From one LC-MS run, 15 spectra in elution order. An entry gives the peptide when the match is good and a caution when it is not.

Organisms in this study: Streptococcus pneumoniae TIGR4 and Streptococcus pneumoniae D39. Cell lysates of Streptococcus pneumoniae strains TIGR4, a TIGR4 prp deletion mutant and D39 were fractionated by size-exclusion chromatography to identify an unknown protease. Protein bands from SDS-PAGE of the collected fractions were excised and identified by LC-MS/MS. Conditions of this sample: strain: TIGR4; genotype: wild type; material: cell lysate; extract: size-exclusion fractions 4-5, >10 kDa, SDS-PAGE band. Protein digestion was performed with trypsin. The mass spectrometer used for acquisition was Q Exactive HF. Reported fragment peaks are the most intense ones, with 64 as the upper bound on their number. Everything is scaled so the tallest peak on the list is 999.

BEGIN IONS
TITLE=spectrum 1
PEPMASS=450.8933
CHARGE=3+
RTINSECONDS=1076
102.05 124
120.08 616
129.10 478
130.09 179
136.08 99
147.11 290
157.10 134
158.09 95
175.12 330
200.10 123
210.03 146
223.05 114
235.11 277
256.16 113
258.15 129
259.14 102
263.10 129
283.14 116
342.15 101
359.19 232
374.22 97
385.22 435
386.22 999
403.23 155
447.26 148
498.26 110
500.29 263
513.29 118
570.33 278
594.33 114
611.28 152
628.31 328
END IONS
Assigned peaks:
147.11,y1 +K
447.26,y4 +TAQ
594.33,y5 +F
385.22,b3 +RLD
628.31,b5 +QD
129.10,y1-H2O
130.09,y1-NH3
258.15,y2-NH3
611.28,b5-NH3
102.05,immonium E
120.08,immonium F
Best match: RLDQDEFTAQK [99%]
Theoretical neutral mass: 1349.6575 Da; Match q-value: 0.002; Source protein: DNA gyrase subunit A (gyrA, P72524)

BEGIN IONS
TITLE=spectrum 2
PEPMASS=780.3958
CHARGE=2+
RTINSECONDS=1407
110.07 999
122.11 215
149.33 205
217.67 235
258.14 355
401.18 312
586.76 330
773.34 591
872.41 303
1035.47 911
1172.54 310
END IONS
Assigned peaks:
401.18,b3 +RED
773.34,b7
872.41,b8 +V
1035.47,b9 +Y
1172.54,b10 +H
586.76,b10²⁺
258.14,y2-NH3
110.07,immonium H
Best match: REDGSLDVYHIQK [90%]
Theoretical neutral mass: 1558.7740 Da; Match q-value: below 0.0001; Source protein: DNA-directed RNA polymerase subunit beta (rpoB, Q04IK6)

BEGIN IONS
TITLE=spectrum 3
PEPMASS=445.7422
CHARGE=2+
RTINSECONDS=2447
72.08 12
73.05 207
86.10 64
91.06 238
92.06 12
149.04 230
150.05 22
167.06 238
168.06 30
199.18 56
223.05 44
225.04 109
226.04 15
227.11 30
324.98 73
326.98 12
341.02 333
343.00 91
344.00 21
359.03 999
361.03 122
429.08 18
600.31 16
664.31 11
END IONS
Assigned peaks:
664.31,y6
600.31,y6-CH4SO
199.18,a2
72.08,immonium V
86.10,immonium L/I
Best match: LIVGGM[Oxidation]ER [60%]

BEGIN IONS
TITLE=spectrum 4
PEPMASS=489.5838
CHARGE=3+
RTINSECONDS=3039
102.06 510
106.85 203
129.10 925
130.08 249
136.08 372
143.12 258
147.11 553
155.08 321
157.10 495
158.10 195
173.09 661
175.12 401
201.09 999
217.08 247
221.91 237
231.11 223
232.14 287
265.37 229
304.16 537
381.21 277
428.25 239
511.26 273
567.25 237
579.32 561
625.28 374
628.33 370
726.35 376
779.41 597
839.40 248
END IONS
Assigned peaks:
147.11,y1 +K
381.21,y3 +AY
625.28,y5 +DE
839.40,y7 +LT
428.25,b4
628.33,b6 +AE
129.10,y1-H2O
130.08,y1-NH3
102.06,immonium E
136.08,immonium Y
Best match: KVAEAELTDEAYK [90%]
Theoretical neutral mass: 1465.7300 Da; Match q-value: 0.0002; Source protein: Foldase protein PrsA (prsA, Q04KU8)

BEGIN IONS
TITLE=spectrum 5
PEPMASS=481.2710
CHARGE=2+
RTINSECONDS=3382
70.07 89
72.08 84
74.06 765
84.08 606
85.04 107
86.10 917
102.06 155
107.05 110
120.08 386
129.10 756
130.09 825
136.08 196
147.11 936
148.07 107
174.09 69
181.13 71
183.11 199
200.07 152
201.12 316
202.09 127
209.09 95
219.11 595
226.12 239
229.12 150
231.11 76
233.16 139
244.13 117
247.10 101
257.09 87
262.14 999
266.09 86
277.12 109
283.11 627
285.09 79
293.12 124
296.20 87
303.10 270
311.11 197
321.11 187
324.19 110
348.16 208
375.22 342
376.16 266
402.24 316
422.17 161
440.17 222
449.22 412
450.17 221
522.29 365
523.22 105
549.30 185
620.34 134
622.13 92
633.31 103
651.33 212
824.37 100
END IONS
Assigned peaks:
147.11,y1 +K
402.24,y4 +GPT
549.30,y5 +F
620.34,y6 +A
229.12,b2 +EV
129.10,y1-H2O
130.09,y1-NH3
324.19,b3-H2O
102.06,a1
201.12,a2
70.07,immonium P
72.08,immonium V
74.06,immonium T
84.08,immonium K-NH3
86.10,immonium L/I
120.08,immonium F
Best match: EVIAFGPTK [98%]
Theoretical neutral mass: 960.5280 Da; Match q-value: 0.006; Source protein: Manganese ABC transporter, ATP-binding protein (psaB, A0A0H2ZNF3)

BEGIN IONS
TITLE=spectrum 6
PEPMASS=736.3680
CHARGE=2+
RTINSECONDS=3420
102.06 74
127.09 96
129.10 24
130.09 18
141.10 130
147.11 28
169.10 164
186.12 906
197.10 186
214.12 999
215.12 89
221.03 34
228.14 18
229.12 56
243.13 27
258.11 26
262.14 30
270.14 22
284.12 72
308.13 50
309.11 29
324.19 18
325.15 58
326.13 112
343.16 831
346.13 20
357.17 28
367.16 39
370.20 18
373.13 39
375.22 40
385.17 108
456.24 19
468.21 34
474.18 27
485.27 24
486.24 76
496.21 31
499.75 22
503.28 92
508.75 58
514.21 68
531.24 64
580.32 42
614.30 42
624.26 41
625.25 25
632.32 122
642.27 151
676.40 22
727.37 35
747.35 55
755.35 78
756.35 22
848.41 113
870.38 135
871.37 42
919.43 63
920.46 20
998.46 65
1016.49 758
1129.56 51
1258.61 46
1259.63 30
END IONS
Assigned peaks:
147.11,y1 +K
262.14,y2 +D
375.22,y3 +L
503.28,y4 +Q
632.32,y5 +E
747.35,y6 +D
848.41,y7 +T
919.43,y8 +A
1016.49,y9 +P
508.75,y9²⁺
1129.56,y10 +I
1258.61,y11 +E
214.12,b2 +NV
343.16,b3 +E
129.10,y1-H2O
130.09,y1-NH3
485.27,y4-H2O
998.46,y9-H2O
499.75,y9-H2O²⁺
325.15,b3-H2O
326.13,b3-NH3
186.12,a2
727.37,precursor-H2O²⁺
141.10,internal PA-CO
169.10,internal PA
229.12,internal VE
243.13,internal EI
258.11,internal EQ
270.14,internal PAT
357.17,internal QLD
373.13,internal DEQ
385.17,internal PATD
642.27,internal PATDEQ
102.06,immonium E
Best match: NVEIPATDEQLDK [99%]
Theoretical neutral mass: 1470.7202 Da; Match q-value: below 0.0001; Source protein: Glutamine synthetase (glnA, A0A0H2ZNI4)

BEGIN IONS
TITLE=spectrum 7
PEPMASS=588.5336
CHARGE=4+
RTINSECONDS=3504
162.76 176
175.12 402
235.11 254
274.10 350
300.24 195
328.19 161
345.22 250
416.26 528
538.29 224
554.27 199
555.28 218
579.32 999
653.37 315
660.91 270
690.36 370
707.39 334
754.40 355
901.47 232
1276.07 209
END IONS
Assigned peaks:
175.12,y1 +R
345.22,y3 +AV
416.26,y4 +A
579.32,y5 +Y
707.39,y6 +Q
690.36,y6-NH3
235.11,internal AY
Best match: KDYTSDKISENEAYQYAAVR [90%]
Theoretical neutral mass: 2350.1077 Da; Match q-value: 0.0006; Source protein: Glucose-6-phosphate isomerase (pgi, Q04IA2)

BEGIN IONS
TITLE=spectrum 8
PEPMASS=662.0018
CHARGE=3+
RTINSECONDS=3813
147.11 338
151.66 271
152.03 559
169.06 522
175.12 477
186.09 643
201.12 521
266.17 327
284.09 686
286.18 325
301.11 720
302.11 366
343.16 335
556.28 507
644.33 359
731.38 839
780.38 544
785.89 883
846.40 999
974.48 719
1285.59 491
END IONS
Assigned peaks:
175.12,y1 +R
731.38,y5
846.40,y6 +D
556.28,y8²⁺ +HK
785.89,y13²⁺
186.09,b2 +GQ
301.11,b3 +D
169.06,b2-NH3
284.09,b3-NH3
201.12,internal LS
302.11,internal DW
Best match: GQDLTALSSHKDWEQIR [90%]
Theoretical neutral mass: 1982.9810 Da; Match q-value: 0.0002; Source protein: Oligopeptide transport ATP-binding protein AmiE (amiE, P0A2U8)

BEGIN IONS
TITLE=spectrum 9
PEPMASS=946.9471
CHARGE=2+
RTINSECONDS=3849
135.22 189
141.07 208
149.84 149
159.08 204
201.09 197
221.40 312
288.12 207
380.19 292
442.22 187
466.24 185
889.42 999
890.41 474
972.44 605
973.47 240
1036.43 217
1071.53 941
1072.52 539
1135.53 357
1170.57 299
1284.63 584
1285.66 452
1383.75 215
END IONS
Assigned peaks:
466.24,y4
889.42,y7 +PYY
1135.53,y9 +VM[Oxidation]
159.08,b2 +AS
1071.53,y9-CH4SO
141.07,b2-H2O
288.12,internal SAE
Best match: ASAESVNVVM[Oxidation]PYYGYAR [90%]
Theoretical neutral mass: 1891.8774 Da; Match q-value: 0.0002; Source protein: Ribose-phosphate pyrophosphokinase 1 (prs1, P65239)

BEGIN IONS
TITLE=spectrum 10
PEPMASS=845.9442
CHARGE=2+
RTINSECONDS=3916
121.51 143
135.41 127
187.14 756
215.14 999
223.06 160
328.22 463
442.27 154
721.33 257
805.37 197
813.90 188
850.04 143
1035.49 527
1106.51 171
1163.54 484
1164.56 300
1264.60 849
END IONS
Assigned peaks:
721.33,y6
1035.49,y10
1106.51,y11 +A
1163.54,y12 +G
1264.60,y13 +T
215.14,b2 +TI
328.22,b3 +L
187.14,a2
Best match: TILVTGAGGSIGSEIC[Carbamidomethyl]R [90%]
Theoretical neutral mass: 1689.8720 Da; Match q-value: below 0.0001; Source protein: Capsular polysaccharide biosynthesis protein (capD, A0A0H2ZRZ4)

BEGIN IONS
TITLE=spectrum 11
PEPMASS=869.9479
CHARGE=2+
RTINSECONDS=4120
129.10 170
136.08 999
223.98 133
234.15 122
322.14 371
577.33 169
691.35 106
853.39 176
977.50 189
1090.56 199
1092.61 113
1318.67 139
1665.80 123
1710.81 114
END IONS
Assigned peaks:
234.15,y2 +SK
577.33,y5 +TLE
977.50,y9
1090.56,y10 +L
1318.67,y12 +DI
322.14,b3 +TGY
129.10,y1-H2O
136.08,immonium Y
Best match: TGYVDILNSQATLESK [90%]
Theoretical neutral mass: 1737.8785 Da; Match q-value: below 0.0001; Source protein: ATP-dependent DNA helicase (pcrA, A0A0H2UPX1)

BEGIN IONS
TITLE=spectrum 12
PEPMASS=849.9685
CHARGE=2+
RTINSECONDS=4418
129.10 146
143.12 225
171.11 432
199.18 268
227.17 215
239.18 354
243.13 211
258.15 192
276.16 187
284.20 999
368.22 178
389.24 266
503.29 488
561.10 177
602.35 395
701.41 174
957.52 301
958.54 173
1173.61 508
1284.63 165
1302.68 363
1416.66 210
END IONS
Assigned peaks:
389.24,y3 +LEK
503.29,y4 +N
602.35,y5 +V
701.41,y6 +V
957.52,y9 +GAQ
1173.61,y11 +SE
171.11,b2 +GL
284.20,b3 +L
129.10,y1-H2O
258.15,y2-H2O
1284.63,y12-H2O
143.12,a2
199.18,internal LL-CO
227.17,internal LL
243.13,internal LE
Best match: GLLLESEGAQVVNLEK [99%]
Theoretical neutral mass: 1697.9200 Da; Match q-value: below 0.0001; Source protein: Arginine--tRNA ligase (argS, Q04I94)

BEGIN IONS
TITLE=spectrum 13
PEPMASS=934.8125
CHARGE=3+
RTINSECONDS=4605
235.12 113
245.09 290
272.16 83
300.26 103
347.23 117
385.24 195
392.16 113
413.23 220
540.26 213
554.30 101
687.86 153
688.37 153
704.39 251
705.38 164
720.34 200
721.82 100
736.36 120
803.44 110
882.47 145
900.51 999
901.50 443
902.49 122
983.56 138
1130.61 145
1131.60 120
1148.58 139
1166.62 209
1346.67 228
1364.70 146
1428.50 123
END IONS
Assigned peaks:
347.23,y3 +TVK
704.39,y7
803.44,y8 +V
900.51,y9 +P
413.23,b4
1166.62,b11
1364.70,b13 +PT
1130.61,y11-CH4SO
1148.58,b11-H2O
1346.67,b13-H2O
272.16,a3
385.24,a4
392.16,internal PM[Oxidation]F
Best match: LGEIITPHGTFPTPM[Oxidation]FM[Oxidation]PVGTQATVK [60%]

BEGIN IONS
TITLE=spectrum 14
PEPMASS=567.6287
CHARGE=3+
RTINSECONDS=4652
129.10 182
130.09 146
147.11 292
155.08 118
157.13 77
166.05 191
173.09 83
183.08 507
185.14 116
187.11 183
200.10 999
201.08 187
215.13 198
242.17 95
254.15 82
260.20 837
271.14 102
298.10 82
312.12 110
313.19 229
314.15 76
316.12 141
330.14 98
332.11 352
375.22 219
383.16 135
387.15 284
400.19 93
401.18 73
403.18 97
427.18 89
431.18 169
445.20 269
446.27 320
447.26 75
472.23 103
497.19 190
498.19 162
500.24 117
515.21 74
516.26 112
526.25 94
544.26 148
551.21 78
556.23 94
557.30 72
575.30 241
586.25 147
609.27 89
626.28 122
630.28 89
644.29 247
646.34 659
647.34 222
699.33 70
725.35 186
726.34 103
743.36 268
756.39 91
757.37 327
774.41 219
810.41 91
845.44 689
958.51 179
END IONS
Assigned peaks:
147.11,y1 +K
260.20,y2 +I
375.22,y3 +D
446.27,y4 +A
575.30,y5 +E
646.34,y6 +A
774.41,y7 +Q
845.44,y8 +A
958.51,y9 +I
200.10,b2 +AQ
313.19,b3 +L
644.29,b6 +TDD
743.36,b7 +V
129.10,y1-H2O
130.09,y1-NH3
557.30,y5-H2O
756.39,y7-H2O
757.37,y7-NH3
183.08,b2-NH3
626.28,b6-H2O
725.35,b7-H2O
726.34,b7-NH3
271.14,internal AQA
332.11,internal TDD
387.15,internal AEAD
431.18,internal TDDV
445.20,internal LTDD
Best match: AQLTDDVIAQAEADIK [99%]
Theoretical neutral mass: 1699.8628 Da; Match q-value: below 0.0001; Source protein: Elongation factor Ts (tsf, Q04HW4)

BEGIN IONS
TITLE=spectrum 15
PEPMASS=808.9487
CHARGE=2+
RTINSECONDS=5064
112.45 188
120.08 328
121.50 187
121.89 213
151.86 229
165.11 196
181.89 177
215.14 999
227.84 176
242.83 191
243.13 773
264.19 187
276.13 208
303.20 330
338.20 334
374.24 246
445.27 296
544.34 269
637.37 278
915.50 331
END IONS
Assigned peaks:
303.20,y3 +VGK
374.24,y4 +A
445.27,y5 +A
544.34,y6 +V
915.50,y9 +EEI
243.13,b2 +EL
338.20,b3-H2O
215.14,a2
120.08,immonium F
Best match: ELIAFQEEIVAAVGK [90%]
Theoretical neutral mass: 1615.8821 Da; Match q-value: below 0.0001; Source protein: Polyribonucleotide nucleotidyltransferase (pnp, Q04LT4)